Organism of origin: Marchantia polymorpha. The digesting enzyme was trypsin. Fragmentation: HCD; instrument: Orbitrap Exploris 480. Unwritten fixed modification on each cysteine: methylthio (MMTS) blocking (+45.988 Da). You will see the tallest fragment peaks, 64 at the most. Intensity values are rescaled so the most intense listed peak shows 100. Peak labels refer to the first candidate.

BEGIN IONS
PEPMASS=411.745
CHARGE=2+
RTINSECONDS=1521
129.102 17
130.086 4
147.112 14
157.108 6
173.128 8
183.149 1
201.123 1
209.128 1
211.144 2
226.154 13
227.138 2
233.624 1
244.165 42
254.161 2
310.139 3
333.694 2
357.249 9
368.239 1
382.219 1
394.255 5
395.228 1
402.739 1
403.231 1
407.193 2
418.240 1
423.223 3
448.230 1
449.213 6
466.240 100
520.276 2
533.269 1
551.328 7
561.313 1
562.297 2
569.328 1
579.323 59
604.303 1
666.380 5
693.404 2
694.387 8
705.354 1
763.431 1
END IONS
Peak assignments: {"y1": 147.11, "y2": 244.17, "y3": 357.25, "y5": 569.33, "y6": 666.38, "y6^2": 333.69, "b2": 254.16, "b4": 466.24, "b4^2": 233.62, "b5": 579.32, "y1-H2O": 129.10, "y1-NH3": 130.09, "y2-H2O": 226.15, "y2-NH3": 227.14, "b4-H2O": 448.23, "b4-NH3": 449.21, "b5-H2O": 561.31, "b5-NH3": 562.30, "a5": 551.33, "p-H2O^2": 402.74, "p-NH3^2": 403.23, "internal LP-CO": 183.15, "internal LP": 211.14, "internal PPD": 310.14, "internal PPDL": 423.22, "internal PPDLP": 520.28}
Proposed peptides: {"RPPDLPK": 0.99}
Mods: none; Formula: C37H63N11O10; Theoretical neutral mass: 821.4759 Da; Bond coverage: 5 of 6; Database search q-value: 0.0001; From protein: 3'-phosphate/5'-hydroxy nucleic acid ligase (AXG93_93s1330, A0A176WT43); Location: 298-304; Neutral mass: 821.475 Da; Residues the ladder does not order: P3-D4